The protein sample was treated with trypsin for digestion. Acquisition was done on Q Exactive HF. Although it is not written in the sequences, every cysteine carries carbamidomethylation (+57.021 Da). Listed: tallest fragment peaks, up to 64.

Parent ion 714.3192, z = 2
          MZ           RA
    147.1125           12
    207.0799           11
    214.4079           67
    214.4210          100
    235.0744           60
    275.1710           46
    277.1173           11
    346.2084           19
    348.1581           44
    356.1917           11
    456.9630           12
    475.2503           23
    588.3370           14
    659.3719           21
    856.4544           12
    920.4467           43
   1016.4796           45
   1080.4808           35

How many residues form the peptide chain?
The peptide is 13 residues long.

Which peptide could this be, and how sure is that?
M[+15.9949]SLCNM[+15.9949]AIEAGAK
Confidence in the match: high
Competing matches: -

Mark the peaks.
147.1125 → y(1)
207.0799 → a(2)
235.0744 → b(2)
275.1710 → y(3)
346.2084 → y(4)
348.1581 → b(3)
475.2503 → y(5)
588.3370 → y(6)
659.3719 → y(7)
856.4544 → y(9)-CH4SO
920.4467 → y(9)
1016.4796 → y(10)-CH4SO
1080.4808 → y(10)